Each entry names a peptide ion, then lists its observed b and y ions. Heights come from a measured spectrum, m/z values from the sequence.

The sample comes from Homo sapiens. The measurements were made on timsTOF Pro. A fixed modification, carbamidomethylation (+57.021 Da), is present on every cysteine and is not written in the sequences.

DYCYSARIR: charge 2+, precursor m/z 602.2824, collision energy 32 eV
288.203 18 y2
444.304 60 y3
515.341 14 y4
602.192 100 b4
602.373 78 y5
916.362 99 b7
1029.446 32 b8

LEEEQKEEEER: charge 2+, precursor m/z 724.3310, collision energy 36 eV
243.134 78 b2
304.162 79 y2
372.177 64 b3
433.204 37 y3
501.219 81 b4
562.247 55 y4
629.278 69 b5
691.289 61 y5
757.373 18 b6
819.384 100 y6
886.415 84 b7
947.443 37 y7
1076.485 78 y8
1205.528 61 y9

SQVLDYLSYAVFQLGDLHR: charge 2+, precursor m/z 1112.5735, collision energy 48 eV
315.166 28 b3
425.262 100 y3
428.250 34 b4
540.289 36 y4
543.277 7 b5
597.310 33 y5
706.341 37 b6
710.394 15 y6
819.425 20 b7
838.453 30 y7
906.457 16 b8
985.521 30 y8
1069.520 20 b9
1084.590 46 y9
1155.627 42 y10
1318.690 15 y11
1405.722 33 y12
1518.806 35 y13

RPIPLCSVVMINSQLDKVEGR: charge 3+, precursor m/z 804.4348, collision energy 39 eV
254.161 55 b2
361.183 59 y3
367.245 39 b3
408.732 52 y7(2+)
412.726 49 b7(2+)
460.251 44 y4
462.260 32 b8(2+)
472.762 26 y8(2+)
511.794 100 b9(2+)
516.278 46 y9(2+)
577.315 52 b10(2+)
577.382 11 b5
588.346 54 y5
629.841 23 y11(2+)
633.857 48 b11(2+)
690.878 12 b12(2+)
695.361 28 y12(2+)
703.373 90 y6
734.394 91 b13(2+)
737.413 21 b6
744.896 55 y13(2+)
798.423 52 b14(2+)
816.457 56 y7
824.445 37 b7
923.513 51 b8
944.516 62 y8
974.503 12 y17(2+)
1022.582 53 b9
1023.030 42 y18(2+)
1031.548 53 y9
1090.582 11 b19(2+)
1145.591 57 y10
1153.622 15 b10
1258.675 22 y11
1389.715 11 y12

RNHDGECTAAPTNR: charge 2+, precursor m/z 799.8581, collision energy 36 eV
523.237 100 b4
558.299 45 y5
730.384 36 y7
890.415 36 y8
1076.479 20 y10
1112.454 76 b10

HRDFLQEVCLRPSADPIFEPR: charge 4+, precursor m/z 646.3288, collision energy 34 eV
272.172 52 y2
278.635 28 b4(2+)
335.177 41 b5(2+)
399.206 59 b6(2+)
401.214 9 y3
409.194 28 b3
463.728 63 b7(2+)
513.262 33 b8(2+)
516.261 30 y9(2+)
548.283 100 y4
556.263 52 b4
593.277 6 b9(2+)
642.838 46 y11(2+)
649.819 16 b10(2+)
661.367 40 y5
669.347 52 b5
699.380 12 y12(2+)
727.870 23 b11(2+)
758.420 27 y6
779.396 38 y13(2+)
797.405 34 b6
819.912 33 b13(2+)
828.930 28 y14(2+)
893.451 17 y15(2+)
912.944 48 b15(2+)
926.448 42 b7
957.481 23 y16(2+)
961.471 33 b16(2+)
1014.023 38 y17(2+)
1025.516 7 b8
1128.568 35 y10

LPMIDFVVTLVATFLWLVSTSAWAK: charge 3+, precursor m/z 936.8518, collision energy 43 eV
342.185 55 b3
404.229 31 y3
455.269 14 b4
475.266 13 y4
562.298 62 y5
570.296 30 b5
663.346 83 y6
717.364 17 b6
750.378 100 y7
755.409 38 y13(2+)
790.927 28 y14(2+)
816.432 28 b7
840.461 6 y15(2+)
849.446 90 y8
915.501 30 b8
962.531 40 y9
1016.549 18 b9
1046.596 6 y19(2+)
1129.633 12 b10
1148.610 34 y10
1228.701 17 b11
1261.694 5 y11
1299.738 14 b12
1408.762 6 y12
1509.810 37 y13

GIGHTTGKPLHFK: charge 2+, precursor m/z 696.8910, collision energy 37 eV
294.181 68 y2
365.193 89 b4
431.240 32 y3
466.241 57 b5
567.289 15 b6
624.310 57 b7
641.377 79 y5
752.405 78 b8
769.472 53 y6
826.493 50 y7
849.458 29 b9
927.541 69 y8
962.542 56 b10
1028.589 100 y9
1222.669 35 y11

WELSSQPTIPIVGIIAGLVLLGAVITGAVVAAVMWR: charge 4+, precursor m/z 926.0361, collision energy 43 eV
316.129 64 b2
361.198 71 y2
492.239 34 y3
591.307 100 y4
603.277 71 b5
662.344 54 y5
731.336 56 b6
733.381 95 y6
832.450 54 y7
864.005 48 y17(2+)
929.436 52 b8
1002.555 54 y9
1042.520 99 b9
1059.577 12 y10
1160.625 46 y11
1273.708 42 y12
1408.747 15 b13

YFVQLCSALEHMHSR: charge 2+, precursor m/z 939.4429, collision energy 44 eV
311.139 67 b2
410.207 100 b3
538.266 59 b4
651.350 63 b5
667.309 54 y5
811.381 35 b6
1227.536 82 y10

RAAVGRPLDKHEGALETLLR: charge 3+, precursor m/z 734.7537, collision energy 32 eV
354.717 63 b7(2+)
455.272 100 b5
468.772 15 b9(2+)
569.814 43 y10(2+)
665.871 76 b12(2+)
694.381 15 b13(2+)
796.444 75 y14(2+)
872.520 40 y8
936.537 37 b9
958.029 34 b18(2+)
1001.563 34 y9
1023.576 18 y19(2+)
1138.621 67 y10
1266.716 18 y11